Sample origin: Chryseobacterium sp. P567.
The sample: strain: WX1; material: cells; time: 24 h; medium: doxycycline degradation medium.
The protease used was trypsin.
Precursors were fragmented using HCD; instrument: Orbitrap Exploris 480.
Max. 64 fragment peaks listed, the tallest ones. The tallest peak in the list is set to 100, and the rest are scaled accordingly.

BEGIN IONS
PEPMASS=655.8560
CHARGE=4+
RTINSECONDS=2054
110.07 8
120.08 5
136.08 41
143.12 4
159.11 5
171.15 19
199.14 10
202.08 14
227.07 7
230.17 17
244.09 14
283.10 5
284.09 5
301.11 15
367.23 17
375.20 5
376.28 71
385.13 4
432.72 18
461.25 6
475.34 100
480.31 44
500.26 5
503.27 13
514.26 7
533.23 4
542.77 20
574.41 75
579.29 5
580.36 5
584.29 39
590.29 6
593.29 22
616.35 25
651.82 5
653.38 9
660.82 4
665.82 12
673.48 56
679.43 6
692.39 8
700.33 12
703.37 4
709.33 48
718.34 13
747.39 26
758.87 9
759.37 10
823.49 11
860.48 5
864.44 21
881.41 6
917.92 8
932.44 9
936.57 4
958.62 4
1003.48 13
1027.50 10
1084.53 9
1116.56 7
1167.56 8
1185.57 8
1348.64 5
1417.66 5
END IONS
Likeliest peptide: [TMT6plex]-HIPDGDYGTYSVQDGIVVVK[TMT6plex] [0.99]
PTMs: a TMT 6/10/11-plex tag on the N-terminus and a TMT 6/10/11-plex tag on K20
Chemical formula: C113[13C]8H188N26[15N]2O36
Theoretical neutral mass: 2619.3950 Da
Precursor mass error: -0.0 ppm
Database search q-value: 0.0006
From protein: Glucose-1-phosphate adenylyltransferase (EU348_07535, A0A411DL60)
Order not shown by the fragments: P3-D4, G5-D6, V12-Q13, D14-G15
Peak labels:
376.28	y1 +K[TMT6plex]
475.34	y2 +V
574.41	y3 +V
673.48	y4 +V
958.62	y7 +DGI
367.23	b1 +[TMT6plex]-H
480.31	b2 +I
692.39	b4 +PD
864.44	b6 +GD
432.72	b6++
1027.50	b7 +Y
514.26	b7++
1084.53	b8 +G
542.77	b8++
1185.57	b9 +T
593.29	b9++
1348.64	b10 +Y
718.34	b11++ +S
917.92	b15++
1167.56	b9-H2O
584.29	b9-H2O++
665.82	b10-H2O++
1417.66	b11-H2O
709.33	b11-H2O++
758.87	b12-H2O++
171.15	int(VV-CO)
199.14	int(VV)
244.09	int(QD)
301.11	int(QDG)
385.13	int(PDGD)
110.07	H immonium
136.08	Y immonium
230.17	cleaved tag
759.37	b12-H2O++ iso1